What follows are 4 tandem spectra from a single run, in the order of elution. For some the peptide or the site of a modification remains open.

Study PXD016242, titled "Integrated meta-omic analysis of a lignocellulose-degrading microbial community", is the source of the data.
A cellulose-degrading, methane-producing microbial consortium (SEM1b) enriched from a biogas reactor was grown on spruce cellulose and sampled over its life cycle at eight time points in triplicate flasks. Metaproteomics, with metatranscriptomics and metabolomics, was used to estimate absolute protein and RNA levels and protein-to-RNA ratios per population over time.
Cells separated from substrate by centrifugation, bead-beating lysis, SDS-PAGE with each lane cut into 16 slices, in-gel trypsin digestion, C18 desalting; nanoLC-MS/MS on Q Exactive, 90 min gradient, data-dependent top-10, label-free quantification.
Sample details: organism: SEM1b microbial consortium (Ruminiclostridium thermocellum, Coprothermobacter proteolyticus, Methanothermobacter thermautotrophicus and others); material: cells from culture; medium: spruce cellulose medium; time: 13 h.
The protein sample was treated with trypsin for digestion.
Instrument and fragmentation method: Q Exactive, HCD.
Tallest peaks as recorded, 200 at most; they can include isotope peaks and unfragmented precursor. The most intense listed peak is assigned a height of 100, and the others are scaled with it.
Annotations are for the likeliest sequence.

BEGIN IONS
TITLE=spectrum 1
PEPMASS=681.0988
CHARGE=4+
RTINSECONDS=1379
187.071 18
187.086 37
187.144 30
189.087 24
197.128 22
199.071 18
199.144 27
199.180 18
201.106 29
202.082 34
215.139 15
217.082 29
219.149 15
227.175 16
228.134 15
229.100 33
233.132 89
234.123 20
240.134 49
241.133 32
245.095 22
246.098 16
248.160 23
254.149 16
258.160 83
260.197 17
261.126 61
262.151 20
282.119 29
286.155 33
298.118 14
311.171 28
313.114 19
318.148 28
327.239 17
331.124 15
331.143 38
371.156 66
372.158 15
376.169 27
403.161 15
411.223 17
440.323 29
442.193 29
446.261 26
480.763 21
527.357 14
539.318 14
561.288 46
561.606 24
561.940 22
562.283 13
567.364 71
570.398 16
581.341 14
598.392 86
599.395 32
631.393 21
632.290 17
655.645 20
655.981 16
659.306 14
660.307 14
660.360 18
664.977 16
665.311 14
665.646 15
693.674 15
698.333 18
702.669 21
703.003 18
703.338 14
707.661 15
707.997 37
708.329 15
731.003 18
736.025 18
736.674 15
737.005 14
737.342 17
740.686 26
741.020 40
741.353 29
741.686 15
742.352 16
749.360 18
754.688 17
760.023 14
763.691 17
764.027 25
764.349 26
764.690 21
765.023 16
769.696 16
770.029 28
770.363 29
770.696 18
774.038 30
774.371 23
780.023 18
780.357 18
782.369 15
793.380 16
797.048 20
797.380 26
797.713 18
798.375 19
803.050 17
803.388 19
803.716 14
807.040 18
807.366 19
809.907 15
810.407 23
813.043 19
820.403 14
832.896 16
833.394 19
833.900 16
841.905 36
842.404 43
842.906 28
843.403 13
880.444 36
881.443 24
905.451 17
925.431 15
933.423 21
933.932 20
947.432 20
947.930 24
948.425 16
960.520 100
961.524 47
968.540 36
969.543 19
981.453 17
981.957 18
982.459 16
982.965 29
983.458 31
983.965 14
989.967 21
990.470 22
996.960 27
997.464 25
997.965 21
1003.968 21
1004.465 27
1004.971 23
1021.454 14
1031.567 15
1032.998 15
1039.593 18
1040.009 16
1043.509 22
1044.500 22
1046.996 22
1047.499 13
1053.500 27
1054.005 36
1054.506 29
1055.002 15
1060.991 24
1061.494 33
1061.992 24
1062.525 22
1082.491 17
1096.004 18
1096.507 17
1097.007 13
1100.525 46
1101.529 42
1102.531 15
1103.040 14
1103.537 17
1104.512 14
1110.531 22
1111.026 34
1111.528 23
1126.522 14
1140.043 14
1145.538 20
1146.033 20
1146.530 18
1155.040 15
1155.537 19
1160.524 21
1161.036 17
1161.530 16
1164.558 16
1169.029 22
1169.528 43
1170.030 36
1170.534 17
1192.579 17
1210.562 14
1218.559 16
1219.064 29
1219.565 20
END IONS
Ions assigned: 248.16 y2 +TK, 411.22 y3 +Y, 539.32 y4 +K, 905.45 y7 +NHD, 1192.58 y10 +MGV, 793.38 y13(2+) +M[Oxidation]FV, 841.91 y14(2+) +P, 561.61 y14(3+), 327.24 b3 +KVV, 440.32 b4 +I, 527.36 b5 +S, 598.39 b6 +A, 968.54 b10, 809.91 y14-CH4SO(2+), 832.90 y14-H2O(2+), 833.39 y14-NH3(2+), 1053.50 y19-H2O(2+), 570.40 a6, 561.94 y14(3+)+i, 599.40 b6+i, 810.41 y14-CH4SO(2+)+i, 833.90 y14-NH3(2+)+i, 842.40 y14(2+)+i, 842.91 y14(2+)+2i, 843.40 y14(2+)+3i, 969.54 b10+i, 1054.01 y19-H2O(2+)+i, 1054.51 y19-H2O(2+)+2i, 1055.00 y19-H2O(2+)+3i
Possible identities:
* KVVISAPSADAPM[Oxidation]FVMGVNHDKYTK | leaning
* KVVISAPSADAPMFVM[Oxidation]GVNHDKYTK | doubtful
The doubt is over which residue is modified.

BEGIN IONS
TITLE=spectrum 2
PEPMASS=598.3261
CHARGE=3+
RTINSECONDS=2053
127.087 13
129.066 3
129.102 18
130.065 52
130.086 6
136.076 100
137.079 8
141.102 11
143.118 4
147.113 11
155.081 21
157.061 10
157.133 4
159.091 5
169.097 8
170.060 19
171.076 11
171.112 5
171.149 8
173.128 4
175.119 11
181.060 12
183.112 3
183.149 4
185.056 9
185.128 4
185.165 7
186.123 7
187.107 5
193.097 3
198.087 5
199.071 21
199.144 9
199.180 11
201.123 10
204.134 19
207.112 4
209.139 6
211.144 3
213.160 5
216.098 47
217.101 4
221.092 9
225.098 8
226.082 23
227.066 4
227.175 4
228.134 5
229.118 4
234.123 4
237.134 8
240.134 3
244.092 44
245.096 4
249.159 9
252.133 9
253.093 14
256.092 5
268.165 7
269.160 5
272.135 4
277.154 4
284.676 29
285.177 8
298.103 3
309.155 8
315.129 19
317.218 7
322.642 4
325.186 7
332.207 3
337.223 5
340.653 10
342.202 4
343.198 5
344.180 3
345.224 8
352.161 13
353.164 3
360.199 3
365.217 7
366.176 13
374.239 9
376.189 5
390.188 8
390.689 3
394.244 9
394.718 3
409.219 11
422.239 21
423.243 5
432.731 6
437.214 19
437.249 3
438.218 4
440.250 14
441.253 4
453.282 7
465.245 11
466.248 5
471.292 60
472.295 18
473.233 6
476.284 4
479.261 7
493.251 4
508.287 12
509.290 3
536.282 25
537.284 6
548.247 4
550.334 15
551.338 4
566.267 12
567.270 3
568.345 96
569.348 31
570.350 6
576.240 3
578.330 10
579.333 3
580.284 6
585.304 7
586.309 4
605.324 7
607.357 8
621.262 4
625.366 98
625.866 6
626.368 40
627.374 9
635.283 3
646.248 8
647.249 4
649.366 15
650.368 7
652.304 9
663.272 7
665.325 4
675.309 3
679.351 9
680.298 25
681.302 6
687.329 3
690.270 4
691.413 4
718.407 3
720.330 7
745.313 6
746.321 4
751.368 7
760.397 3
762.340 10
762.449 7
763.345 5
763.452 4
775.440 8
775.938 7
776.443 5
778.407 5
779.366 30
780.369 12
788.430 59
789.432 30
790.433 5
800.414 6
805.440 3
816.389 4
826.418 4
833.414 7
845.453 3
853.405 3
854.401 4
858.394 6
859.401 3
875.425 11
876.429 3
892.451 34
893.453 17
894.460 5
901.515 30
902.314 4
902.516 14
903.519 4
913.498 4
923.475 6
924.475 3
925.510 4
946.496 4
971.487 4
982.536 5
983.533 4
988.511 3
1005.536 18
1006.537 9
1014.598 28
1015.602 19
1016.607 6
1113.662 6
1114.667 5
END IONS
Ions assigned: 147.11 y1 +K, 204.13 y2 +G, 317.22 y3 +L, 374.24 y4 +G, 471.29 y5 +P, 568.35 y6 +P, 284.68 y6(2+), 625.37 y7 +G, 788.43 y8 +Y, 394.72 y8(2+), 901.52 y9 +L, 1014.60 y10 +L, 1113.66 y11 +V, 775.44 y15(2+), 244.09 b2 +NE, 315.13 b3 +A, 680.30 b6 +LDH, 340.65 b6(2+), 779.37 b7 +V, 390.19 b7(2+), 892.45 b8 +L, 1005.54 b9 +L, 129.10 y1-H2O, 130.09 y1-NH3, 186.12 y2-H2O, 187.11 y2-NH3, 226.08 b2-H2O, 227.07 b2-NH3, 298.10 b3-NH3, 663.27 b6-NH3, 762.34 b7-NH3, 875.43 b8-NH3, 988.51 b9-NH3, 216.10 a2, 652.30 a6, 751.37 a7, 127.09 int. GP-CO, 143.12 int. GL-CO, 155.08 int. GP, 157.13 int. AL-CO, 171.11 int. GL, 185.13 int. AL, 185.17 int. VL-CO, 193.10 int. YG-CO, 199.18 int. LL-CO, 201.12 int. LD-CO, 209.14 int. HV-CO, 213.16 int. VL, 221.09 int. YG, 225.10 int. DH-CO, 227.18 int. LL, 228.13 int. GLG, 229.12 int. LD, 237.13 int. HV, 249.16 int. LY-CO, 252.13 int. GPP, 253.09 int. DH, 268.17 int. PGL, 277.15 int. LY, 309.16 int. GPPG, 325.19 int. PGLG, 352.16 int. DHV, 365.22 int. PPGL, 366.18 int. LDH, 422.24 int. PPGLG, 437.21 int. ALDH, 465.25 int. LDHV, 136.08 immonium Y, 137.08 immonium Y+i, 217.10 a2+i, 245.10 b2+i, 285.18 y6(2+)+i, 353.16 int. DHV+i, 390.69 b7(2+)+i, 423.24 int. PPGLG+i, 438.22 int. ALDH+i, 466.25 int. LDHV+i, 472.30 y5+i, 569.35 y6+i, 570.35 y6+2i, 626.37 y7+i, 627.37 y7+2i, 681.30 b6+i, 763.35 b7-NH3+i, 775.94 y15(2+)+i, 776.44 y15(2+)+2i, 780.37 b7+i, 789.43 y8+i, 790.43 y8+2i, 876.43 b8-NH3+i, 893.45 b8+i, 894.46 b8+2i, 902.52 y9+i, 903.52 y9+2i, 1006.54 b9+i, 1015.60 y10+i, 1016.61 y10+2i, 1114.67 y11+i
Possible identities:
* NEALDHVLLYGPPGLGK | confident

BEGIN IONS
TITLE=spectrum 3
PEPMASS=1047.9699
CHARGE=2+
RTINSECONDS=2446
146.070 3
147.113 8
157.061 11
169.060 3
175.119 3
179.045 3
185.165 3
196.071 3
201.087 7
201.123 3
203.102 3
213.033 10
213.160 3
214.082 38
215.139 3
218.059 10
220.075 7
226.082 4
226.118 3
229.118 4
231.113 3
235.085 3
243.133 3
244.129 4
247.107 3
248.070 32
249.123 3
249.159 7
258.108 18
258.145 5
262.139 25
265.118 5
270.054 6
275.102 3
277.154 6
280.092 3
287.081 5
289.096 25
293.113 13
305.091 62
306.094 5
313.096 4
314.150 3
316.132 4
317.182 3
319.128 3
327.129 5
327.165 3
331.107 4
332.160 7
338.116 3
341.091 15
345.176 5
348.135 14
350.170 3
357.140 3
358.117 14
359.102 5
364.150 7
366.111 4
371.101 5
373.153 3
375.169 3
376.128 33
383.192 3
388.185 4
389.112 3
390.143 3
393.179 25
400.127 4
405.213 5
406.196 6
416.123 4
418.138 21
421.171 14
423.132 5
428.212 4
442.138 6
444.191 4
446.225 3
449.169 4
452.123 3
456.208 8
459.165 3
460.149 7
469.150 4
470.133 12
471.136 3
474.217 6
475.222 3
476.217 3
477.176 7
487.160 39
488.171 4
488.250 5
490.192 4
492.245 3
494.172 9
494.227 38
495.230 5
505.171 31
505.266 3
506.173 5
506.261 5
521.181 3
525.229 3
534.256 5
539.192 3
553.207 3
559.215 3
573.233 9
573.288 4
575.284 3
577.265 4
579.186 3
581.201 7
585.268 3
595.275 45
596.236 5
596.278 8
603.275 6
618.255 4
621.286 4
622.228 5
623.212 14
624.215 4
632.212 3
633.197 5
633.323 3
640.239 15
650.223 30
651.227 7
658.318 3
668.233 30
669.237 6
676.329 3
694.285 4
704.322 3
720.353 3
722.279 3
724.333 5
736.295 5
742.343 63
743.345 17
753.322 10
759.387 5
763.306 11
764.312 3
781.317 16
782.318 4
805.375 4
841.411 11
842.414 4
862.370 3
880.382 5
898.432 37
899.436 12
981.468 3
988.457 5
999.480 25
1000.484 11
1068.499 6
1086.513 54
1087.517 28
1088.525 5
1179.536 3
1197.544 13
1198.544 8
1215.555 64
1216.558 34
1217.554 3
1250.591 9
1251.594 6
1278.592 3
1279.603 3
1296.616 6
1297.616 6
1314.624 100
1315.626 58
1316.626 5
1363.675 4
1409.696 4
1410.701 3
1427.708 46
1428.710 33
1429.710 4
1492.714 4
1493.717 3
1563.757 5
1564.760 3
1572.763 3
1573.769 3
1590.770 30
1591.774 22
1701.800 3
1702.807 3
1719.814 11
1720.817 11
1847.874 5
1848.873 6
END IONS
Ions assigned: 147.11 y1 +K, 262.14 y2 +D, 393.18 y3 +M, 494.23 y4 +T, 595.28 y5 +T, 742.34 y6 +F, 841.41 y7 +V, 898.43 y8 +G, 999.48 y9 +T, 1086.51 y10 +S, 1215.56 y11 +E, 1314.62 y12 +V, 1427.71 y13 +I, 1590.77 y14 +Y, 1719.81 y15 +E, 1847.87 y17 +GA, 248.07 b2 +SC[Carbamidomethyl], 305.09 b3 +G, 376.13 b4 +A, 505.17 b5 +E, 668.23 b6 +Y, 781.32 b7 +I, 880.38 b8 +V, 244.13 y2-H2O, 375.17 y3-H2O, 476.22 y4-H2O, 577.27 y5-H2O, 724.33 y6-H2O, 981.47 y9-H2O, 1068.50 y10-H2O, 1197.54 y11-H2O, 1296.62 y12-H2O, 1409.70 y13-H2O, 1572.76 y14-H2O, 1701.80 y15-H2O, 287.08 b3-H2O, 358.12 b4-H2O, 487.16 b5-H2O, 650.22 b6-H2O, 763.31 b7-H2O, 862.37 b8-H2O, 220.08 a2, 348.14 a4, 477.18 a5, 640.24 a6, 753.32 a7, 185.17 int. IV-CO, 201.09 int. AE, 201.12 int. VE-CO, 203.10 int. TT, 213.16 int. IV, 218.06 int. C[Carbamidomethyl]G, 229.12 int. VE, 231.11 int. FT-H2O, 249.12 int. FT, 249.16 int. YI-CO, 258.11 int. GAE, 258.15 int. TGV, 265.12 int. EY-CO, 275.10 int. EY-H2O, 277.15 int. YI, 289.10 int. C[Carbamidomethyl]GA, 293.11 int. EY, 332.16 int. FTT-H2O, 345.18 int. STGV, 350.17 int. FTT, 364.15 int. AEY, 388.19 int. EYI-H2O, 405.21 int. TGVF, 406.20 int. EYI, 418.14 int. C[Carbamidomethyl]GAE, 421.17 int. GAEY, 449.17 int. TTMD, 505.27 int. EYIV, 306.09 b3+i, 495.23 y4+i, 506.17 b5+i, 596.28 y5+i, 651.23 b6-H2O+i, 669.24 b6+i, 743.35 y6+i, 764.31 b7-H2O+i, 782.32 b7+i, 842.41 y7+i, 899.44 y8+i, 1000.48 y9+i, 1087.52 y10+i, 1088.53 y10+2i, 1198.54 y11-H2O+i, 1216.56 y11+i, 1217.55 y11+2i, 1297.62 y12-H2O+i, 1315.63 y12+i, 1316.63 y12+2i, 1410.70 y13-H2O+i, 1428.71 y13+i, 1429.71 y13+2i, 1573.77 y14-H2O+i, 1591.77 y14+i, 1702.81 y15-H2O+i, 1720.82 y15+i, 1848.87 y17+i
Possible identities:
* SC[Carbamidomethyl]GAEYIVESTGVFTTMDK | confident
Another precursor seems to contribute: ELASMAEIYVNDAFGTAHR [z=2] - 175.12 y1, 243.13 b2, 603.28 b6, 759.39 y7, 988.46 y9, 1250.59 y11, 1363.68 y12, 1492.71 y13, 1563.76 y14

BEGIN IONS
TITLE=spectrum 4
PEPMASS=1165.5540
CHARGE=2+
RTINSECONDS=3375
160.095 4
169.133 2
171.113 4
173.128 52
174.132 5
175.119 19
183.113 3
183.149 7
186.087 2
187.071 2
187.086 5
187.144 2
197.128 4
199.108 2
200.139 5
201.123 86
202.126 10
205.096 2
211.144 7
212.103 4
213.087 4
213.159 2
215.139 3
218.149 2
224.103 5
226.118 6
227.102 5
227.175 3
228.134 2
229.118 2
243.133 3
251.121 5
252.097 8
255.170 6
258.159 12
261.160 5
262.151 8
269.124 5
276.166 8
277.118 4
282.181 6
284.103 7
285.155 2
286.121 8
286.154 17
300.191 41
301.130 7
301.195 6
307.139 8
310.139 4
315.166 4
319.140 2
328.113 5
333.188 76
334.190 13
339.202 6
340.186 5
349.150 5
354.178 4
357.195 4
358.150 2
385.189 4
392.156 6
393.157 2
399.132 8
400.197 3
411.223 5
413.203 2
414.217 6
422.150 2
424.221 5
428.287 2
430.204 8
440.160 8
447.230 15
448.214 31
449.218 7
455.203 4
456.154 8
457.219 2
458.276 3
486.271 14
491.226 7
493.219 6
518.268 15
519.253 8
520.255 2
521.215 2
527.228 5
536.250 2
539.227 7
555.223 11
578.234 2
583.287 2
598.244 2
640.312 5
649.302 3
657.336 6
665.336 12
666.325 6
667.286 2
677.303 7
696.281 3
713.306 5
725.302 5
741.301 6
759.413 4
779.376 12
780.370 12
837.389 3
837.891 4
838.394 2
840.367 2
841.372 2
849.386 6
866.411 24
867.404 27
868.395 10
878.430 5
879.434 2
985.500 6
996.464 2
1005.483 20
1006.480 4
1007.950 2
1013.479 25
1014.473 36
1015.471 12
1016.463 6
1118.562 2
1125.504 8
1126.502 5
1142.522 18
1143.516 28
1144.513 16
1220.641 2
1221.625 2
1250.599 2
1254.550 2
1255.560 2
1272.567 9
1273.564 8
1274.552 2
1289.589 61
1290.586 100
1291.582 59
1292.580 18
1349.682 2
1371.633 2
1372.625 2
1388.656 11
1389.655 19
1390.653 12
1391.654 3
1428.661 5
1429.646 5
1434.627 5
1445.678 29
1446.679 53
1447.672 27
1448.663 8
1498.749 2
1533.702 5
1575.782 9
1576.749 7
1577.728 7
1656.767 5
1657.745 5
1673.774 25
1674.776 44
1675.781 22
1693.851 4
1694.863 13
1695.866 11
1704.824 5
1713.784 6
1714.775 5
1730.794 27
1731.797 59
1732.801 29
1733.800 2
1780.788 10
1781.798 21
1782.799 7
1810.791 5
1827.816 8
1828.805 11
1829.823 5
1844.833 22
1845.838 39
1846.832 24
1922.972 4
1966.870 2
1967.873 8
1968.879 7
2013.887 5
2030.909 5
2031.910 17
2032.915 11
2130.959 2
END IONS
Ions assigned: 175.12 y1 +R, 276.17 y2 +T, 333.19 y3 +G, 447.23 y4 +N, 518.27 y5 +A, 665.34 y6 +F, 779.38 y7 +N, 866.41 y8 +S, 1013.48 y9 +F, 1142.52 y10 +E, 1289.59 y11 +F, 1388.66 y12 +V, 1445.68 y13 +G, 1673.77 y15 +PM, 837.39 y15(2+), 1730.79 y16 +G, 1844.83 y17 +N, 2030.91 y18 +W, 201.12 b2 +TV, 300.19 b3 +V, 486.27 b4 +W, 657.34 b6 +NG, 258.16 y2-H2O, 430.20 y4-NH3, 849.39 y8-NH3, 1125.50 y10-NH3, 1272.57 y11-NH3, 1371.63 y12-NH3, 1428.66 y13-NH3, 1827.82 y17-NH3, 2013.89 y18-NH3, 183.11 b2-H2O, 282.18 b3-H2O, 583.29 b5-NH3, 640.31 b6-NH3, 868.40 b8-NH3, 1446.68 b13-H2O, 173.13 a2, 458.28 a4, 186.09 int. AN, 269.12 int. NGP, 277.12 int. FE, 286.12 int. GPM, 286.15 int. VW, 301.13 int. WN, 349.15 int. FSN, 358.15 int. WNG, 385.19 int. PMGV, 400.20 int. VWN, 455.20 int. WNGP, 457.22 int. VWNG, 174.13 a2+i, 202.13 b2+i, 301.20 b3+i, 334.19 y3+i, 837.89 y15(2+)+i, 838.39 y15(2+)+2i, 1126.50 y10-NH3+i, 1273.56 y11-NH3+i, 1372.63 y12-NH3+i, 1447.67 b13-H2O+i, 1674.78 y15+i, 1675.78 y15+2i, 1828.81 y17-NH3+i, 1829.82 y17-NH3+2i, 1845.84 y17+i, 1846.83 y17+2i
Possible identities:
* TVVWNGPMGVFEFSNFANGTR | confident